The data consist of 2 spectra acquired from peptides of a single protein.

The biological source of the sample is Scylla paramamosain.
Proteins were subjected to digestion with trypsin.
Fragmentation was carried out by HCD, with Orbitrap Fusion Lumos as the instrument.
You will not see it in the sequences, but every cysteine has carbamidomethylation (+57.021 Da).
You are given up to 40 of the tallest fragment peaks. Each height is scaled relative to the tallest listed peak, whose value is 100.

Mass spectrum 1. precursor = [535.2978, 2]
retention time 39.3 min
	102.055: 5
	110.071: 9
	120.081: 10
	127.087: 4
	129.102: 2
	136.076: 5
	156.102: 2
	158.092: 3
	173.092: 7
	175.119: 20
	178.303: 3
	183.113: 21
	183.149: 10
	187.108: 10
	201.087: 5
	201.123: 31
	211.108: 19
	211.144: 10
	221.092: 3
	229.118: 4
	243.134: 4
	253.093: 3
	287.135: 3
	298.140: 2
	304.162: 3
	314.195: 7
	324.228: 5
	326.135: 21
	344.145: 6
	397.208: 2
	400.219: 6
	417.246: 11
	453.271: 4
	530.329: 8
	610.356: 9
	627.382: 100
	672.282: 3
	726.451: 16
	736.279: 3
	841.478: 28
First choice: EVDVPILER, very high, 99%
Labelled peaks:
m/z 102.055: a(1)+
m/z 158.092: y(1)-NH3+
m/z 175.119: y(1)+
m/z 183.149: int PI-CO
m/z 201.123: a(2)+
m/z 211.108: b(2)-H2O+
m/z 211.144: int PI
m/z 229.118: b(2)+
m/z 243.134: int LE
m/z 287.135: y(2)-NH3+
m/z 304.162: y(2)+
m/z 314.195: y(5)++
m/z 324.228: int PIL
m/z 326.135: b(3)-H2O+
m/z 344.145: b(3)+
m/z 400.219: y(3)-NH3+
m/z 417.246: y(3)+
m/z 453.271: int PILE
m/z 530.329: y(4)+
m/z 610.356: y(5)-NH3+
m/z 627.382: y(5)+
m/z 726.451: y(6)+
m/z 841.478: y(7)+

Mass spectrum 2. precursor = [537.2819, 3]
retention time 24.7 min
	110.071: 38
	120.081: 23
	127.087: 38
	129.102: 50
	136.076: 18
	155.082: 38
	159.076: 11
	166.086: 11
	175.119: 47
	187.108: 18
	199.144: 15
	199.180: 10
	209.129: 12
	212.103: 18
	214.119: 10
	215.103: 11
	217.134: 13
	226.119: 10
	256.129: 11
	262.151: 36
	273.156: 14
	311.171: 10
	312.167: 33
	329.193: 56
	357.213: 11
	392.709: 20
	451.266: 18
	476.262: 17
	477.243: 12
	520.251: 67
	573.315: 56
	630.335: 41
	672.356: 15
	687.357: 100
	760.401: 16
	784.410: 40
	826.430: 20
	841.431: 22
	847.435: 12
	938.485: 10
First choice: LKDVTDPGPGGPFPGR, very high, 98%
Labelled peaks:
m/z 120.081: imm. F
m/z 127.087: int PG-CO
m/z 155.082: int PG
m/z 175.119: y(1)+
m/z 187.108: int DV-CO
m/z 212.103: int GPG
m/z 215.103: int DV
m/z 312.167: y(3)-NH3+
m/z 329.193: y(3)+
m/z 357.213: b(3)+
m/z 392.709: y(8)++
m/z 476.262: y(4)+
m/z 573.315: y(5)+
m/z 630.335: y(6)+
m/z 672.356: b(6)+
m/z 687.357: y(7)+
m/z 784.410: y(8)+
m/z 826.430: b(8)+
m/z 841.431: y(9)+
m/z 938.485: y(10)+

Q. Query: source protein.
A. Peptidase S1 domain-containing protein (O3P69_001225, A0AAW0UPB3).

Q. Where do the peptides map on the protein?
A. LKDVTDPGPGGPFPGR (108-123), EVDVPILER (283-291).

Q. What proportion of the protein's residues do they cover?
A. Sequence coverage is 7% (25 of 380 residues).